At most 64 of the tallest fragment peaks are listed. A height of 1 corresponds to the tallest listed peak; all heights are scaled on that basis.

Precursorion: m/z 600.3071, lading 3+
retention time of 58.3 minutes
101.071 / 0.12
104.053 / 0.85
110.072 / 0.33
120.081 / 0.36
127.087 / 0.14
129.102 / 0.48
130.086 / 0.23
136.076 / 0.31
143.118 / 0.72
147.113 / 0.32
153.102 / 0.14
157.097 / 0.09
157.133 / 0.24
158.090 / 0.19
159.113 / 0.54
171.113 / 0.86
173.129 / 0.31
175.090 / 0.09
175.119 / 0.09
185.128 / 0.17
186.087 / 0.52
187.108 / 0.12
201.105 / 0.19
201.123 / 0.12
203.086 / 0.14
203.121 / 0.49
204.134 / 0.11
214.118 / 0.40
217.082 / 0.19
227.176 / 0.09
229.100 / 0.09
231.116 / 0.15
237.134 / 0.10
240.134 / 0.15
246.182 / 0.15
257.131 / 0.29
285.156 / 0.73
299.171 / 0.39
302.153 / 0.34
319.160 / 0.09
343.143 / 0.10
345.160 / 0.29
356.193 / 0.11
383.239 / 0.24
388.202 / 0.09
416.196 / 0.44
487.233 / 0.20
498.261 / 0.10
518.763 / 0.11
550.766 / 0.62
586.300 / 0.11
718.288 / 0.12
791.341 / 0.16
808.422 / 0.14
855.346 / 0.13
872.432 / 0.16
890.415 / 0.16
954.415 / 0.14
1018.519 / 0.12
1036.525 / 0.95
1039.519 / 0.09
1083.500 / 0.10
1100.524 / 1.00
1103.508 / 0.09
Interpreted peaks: {"immonium M": 104.053, "immonium H": 110.072, "y1-H2O": 129.102, "y1-NH3": 130.086, "a2": 143.118, "y1": 147.113, "b2-H2O": 153.102, "b2": 171.113, "y2": 246.182, "internal VNA": 285.156, "internal NAI": 299.171, "b3": 302.153, "internal PMN": 343.143, "internal MVN": 345.160, "y3": 383.239, "internal AMVN": 416.196, "y4": 498.261, "y9-CH4SO++": 518.763, "y9++": 550.766, "b6": 586.300, "internal PMNM[Oxidation]LD": 718.288, "y7": 872.432, "y9-CH4SO": 1036.525, "y9-NH3": 1083.500, "y9": 1100.524}
First choice: VAMVNAIPMNM[Oxidation]LDHVK, good
Chemical formula: C77H131N21O22S3
Calculated mass: 1797.8940 Da
Error: +3.1 ppm
Matched intensity: 57%
Protein match: FACT complex subunit spt16 (dre4, Q8IRG6)
Residues: 874-889
Protein's organism: Drosophila melanogaster
Neutral mass: 1797.899 Da
Residues the ladder does not order: V1-A2, V4-A6, P8-M9, N10-L12

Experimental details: Organism of origin: Drosophila melanogaster. Proteolytic enzyme: trypsin. Run on Q Exactive, fragmented with HCD.